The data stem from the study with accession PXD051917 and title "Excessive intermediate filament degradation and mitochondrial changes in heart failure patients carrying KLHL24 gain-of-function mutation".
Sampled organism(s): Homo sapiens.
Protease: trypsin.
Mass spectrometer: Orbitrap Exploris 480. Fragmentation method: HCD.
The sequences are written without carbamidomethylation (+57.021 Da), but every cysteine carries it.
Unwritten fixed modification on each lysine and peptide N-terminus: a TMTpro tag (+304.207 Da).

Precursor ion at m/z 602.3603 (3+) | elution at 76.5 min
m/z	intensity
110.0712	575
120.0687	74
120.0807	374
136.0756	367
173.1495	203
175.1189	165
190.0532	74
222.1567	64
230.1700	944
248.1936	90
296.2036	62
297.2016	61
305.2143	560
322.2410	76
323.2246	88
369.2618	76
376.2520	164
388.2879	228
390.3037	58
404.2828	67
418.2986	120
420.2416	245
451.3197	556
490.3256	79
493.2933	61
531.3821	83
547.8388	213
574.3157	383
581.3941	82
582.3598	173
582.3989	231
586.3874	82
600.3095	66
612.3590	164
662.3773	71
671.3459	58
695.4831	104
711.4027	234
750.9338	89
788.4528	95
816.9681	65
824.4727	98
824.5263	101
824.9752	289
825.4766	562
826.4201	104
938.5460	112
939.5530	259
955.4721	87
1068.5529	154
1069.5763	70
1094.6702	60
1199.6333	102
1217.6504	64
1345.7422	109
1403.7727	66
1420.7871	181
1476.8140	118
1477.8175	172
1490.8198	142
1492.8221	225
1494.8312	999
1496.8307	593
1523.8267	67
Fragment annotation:
y1 +K	451.3197
y2 +M	582.3598
y3 +E	711.4027
y5 +ED	955.4721
y6 +L	1068.5529
b1++ +K	369.2618
b3++ +LE	490.3256
b4 +D	1094.6702
b4++	547.8388
b5++ +E	612.3590
cleaved tag	305.2143
Best match: KLEDEMK
Confidence: high, 99%
Modified residues: only the fixed ones | Calculated monoisotopic mass: 1804.0586 Da | Precursor mass error: +0.3 ppm | Matched intensity: 19% | Cleavages seen: 6 of 6 | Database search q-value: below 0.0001 | Protein match: Kinase D-interacting substrate of 220 kDa (KIDINS220, Q9ULH0) | Residues: 478-484 | Protein's organism: Homo sapiens | Observed mass: 1804.059 Da